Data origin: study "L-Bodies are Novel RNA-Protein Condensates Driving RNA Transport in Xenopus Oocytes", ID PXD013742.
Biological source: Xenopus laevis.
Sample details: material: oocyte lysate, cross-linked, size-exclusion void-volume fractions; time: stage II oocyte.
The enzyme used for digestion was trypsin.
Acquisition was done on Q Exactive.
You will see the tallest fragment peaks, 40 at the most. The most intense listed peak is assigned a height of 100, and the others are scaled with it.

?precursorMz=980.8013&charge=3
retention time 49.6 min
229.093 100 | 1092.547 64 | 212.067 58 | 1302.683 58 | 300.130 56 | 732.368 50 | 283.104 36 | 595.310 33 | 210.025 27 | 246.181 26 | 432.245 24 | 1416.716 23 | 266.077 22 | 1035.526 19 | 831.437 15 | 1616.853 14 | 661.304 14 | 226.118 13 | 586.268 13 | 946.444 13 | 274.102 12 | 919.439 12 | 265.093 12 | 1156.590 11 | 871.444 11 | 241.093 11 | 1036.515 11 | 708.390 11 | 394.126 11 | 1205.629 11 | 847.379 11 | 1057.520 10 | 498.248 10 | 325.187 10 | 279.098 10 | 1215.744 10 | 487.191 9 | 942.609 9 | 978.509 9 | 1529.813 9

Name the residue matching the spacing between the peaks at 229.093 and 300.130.
The observed gap, 71.037, agrees with the residue mass of alanine (A), 71.037.

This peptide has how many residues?
It has 27 residues.

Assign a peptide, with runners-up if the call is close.
* NNASTDYDLSDKSINPLGGFVHYGEVK 99%

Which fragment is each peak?
229.093,b2
1092.547,y10
212.067,b2-17
1302.683,y12
300.130,b3
732.368,y6
283.104,b3-17
595.310,y5
246.181,y2
432.245,y4
1416.716,y13
1035.526,y9
831.437,y7
1616.853,y15
394.126,int. DYD
1205.629,y11
325.187,int. INP
279.098,int. DY
487.191,int. HYGE
978.509,y8
1529.813,y14

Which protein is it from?
Large ribosomal subunit protein uL3 (rpl3.L, Q7ZYR1), residues 301 to 327 (shared; other genes: 1).

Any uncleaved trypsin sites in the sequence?
It contains 1, located after K12.

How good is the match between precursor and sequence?
The theoretical m/z is 980.8052, which gives an error of -4.0 ppm.

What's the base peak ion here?
The peak at m/z 229.093 is b2: the first 2 residues (NN), charge 1+.